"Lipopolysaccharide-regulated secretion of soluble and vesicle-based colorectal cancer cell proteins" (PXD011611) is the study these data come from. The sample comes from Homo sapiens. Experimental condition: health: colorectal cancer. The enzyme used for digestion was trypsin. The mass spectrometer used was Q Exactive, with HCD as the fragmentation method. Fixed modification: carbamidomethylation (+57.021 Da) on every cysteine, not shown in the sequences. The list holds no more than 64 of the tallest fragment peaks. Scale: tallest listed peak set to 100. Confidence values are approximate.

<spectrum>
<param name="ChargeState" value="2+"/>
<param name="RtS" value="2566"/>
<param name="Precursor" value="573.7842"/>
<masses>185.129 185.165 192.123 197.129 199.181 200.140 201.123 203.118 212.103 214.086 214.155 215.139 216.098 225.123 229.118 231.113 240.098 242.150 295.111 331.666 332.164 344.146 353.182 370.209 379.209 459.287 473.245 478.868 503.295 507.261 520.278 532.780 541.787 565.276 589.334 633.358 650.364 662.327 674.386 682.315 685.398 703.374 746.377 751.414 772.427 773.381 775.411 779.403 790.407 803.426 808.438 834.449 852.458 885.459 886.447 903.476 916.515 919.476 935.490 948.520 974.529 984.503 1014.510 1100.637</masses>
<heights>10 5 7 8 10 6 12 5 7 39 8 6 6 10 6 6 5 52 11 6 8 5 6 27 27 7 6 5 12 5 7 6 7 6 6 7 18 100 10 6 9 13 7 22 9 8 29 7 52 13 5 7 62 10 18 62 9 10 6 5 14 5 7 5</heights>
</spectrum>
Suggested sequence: FM[Oxidation]TTFSQLR
Probability correct: 99%
Alternatives: nothing close
Modifications: oxidation on M2
Precursor error: -0.1 ppm
Explained intensity: 18%
Bonds covered: 4 of 8
Protein match: Leucine-rich repeat-containing protein 20 (LRRC20, Q8TCA0)
Protein positions: 69-77
Organism: Homo sapiens
Stretches of unproven order: F1-M2, S6-R9
Marked peaks: {"b2-CH4SO": 231.11, "b2": 295.11, "b3-CH4SO": 332.16, "y4": 503.30, "precursor-CH4SO++": 541.79, "precursor-NH3++": 565.28, "y5": 650.36, "y6": 751.41, "y7-H2O": 834.45, "y7": 852.46}
Another precursor seems to contribute: LQQLPADFGR (2+), giving b2 242.15, b3 370.21, y3 379.21, y6 662.33, y7 775.41, y8 903.48